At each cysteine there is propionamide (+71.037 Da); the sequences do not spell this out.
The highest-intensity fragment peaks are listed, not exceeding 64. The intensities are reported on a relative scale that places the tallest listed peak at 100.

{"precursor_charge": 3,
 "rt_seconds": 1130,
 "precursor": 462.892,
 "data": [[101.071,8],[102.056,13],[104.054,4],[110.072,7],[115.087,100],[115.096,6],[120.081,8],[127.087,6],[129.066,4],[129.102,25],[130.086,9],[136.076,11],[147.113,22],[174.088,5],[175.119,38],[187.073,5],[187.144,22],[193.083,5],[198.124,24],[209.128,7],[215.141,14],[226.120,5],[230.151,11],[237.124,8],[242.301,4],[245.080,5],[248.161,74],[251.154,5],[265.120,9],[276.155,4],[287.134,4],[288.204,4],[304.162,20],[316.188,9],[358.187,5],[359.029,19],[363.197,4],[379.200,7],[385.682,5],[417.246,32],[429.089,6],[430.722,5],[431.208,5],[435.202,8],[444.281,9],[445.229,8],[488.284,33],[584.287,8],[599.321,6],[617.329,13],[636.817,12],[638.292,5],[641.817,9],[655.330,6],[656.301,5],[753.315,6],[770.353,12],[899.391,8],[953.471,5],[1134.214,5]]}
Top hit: NSRPEAN(+0.98)EALER (prob. 0.95)
Elemental formula: C55H91N19O23; Bond coverage: 9 of 11; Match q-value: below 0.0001; Taxon: Bos taurus
Annotation: immonium E 102.06 | a2 174.09 | y1 175.12 | y3^2 209.13 | y2-NH3 287.13 | y2 304.16 | b3 358.19 | b7^2 385.68 | y3 417.25 | y4 488.28 | b5 584.29 | y5-H2O 599.32 | y5 617.33 | y11^2 636.82 | b6-NH3 638.29 | b6 655.33 | b7-NH3 753.32 | b7 770.35 | b8 899.39

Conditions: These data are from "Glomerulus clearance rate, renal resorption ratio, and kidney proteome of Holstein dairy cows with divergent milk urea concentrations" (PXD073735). The sample analysed here came from Bos taurus. Sample details: strain: German Holstein; material: kidney cortex and medulla; medium: total mixed ration, 15% crude protein. For digestion, trypsin was used. Instrument used: Q Exactive HF.